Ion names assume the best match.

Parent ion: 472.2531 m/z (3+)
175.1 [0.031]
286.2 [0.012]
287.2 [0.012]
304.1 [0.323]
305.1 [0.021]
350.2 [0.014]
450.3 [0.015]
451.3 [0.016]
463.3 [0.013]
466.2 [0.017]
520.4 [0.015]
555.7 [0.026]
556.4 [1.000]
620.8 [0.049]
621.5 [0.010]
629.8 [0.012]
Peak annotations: 175.1 (y1), 304.1 (y2), 556.4 (b8^2), 620.8 (b9^2)
Leading candidate: [TMT6plex]-SRPEISPDER - very high
Mods: a TMT 6/10/11-plex tag on the N-terminus; Monoisotopic mass: 1413.7415 Da; Error: -2.8 ppm; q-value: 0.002

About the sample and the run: Material from Rattus norvegicus was analysed. Sample conditions: strain: Han Wistar (RjHan:WI); time: 12 weeks on diet; diet: CDAA and CSAA animals mixed in one TMT plex. Digestion was done with trypsin. Run on Orbitrap Fusion Lumos, fragmented with CID. MS2 resolution: low (0.5 m/z tolerance).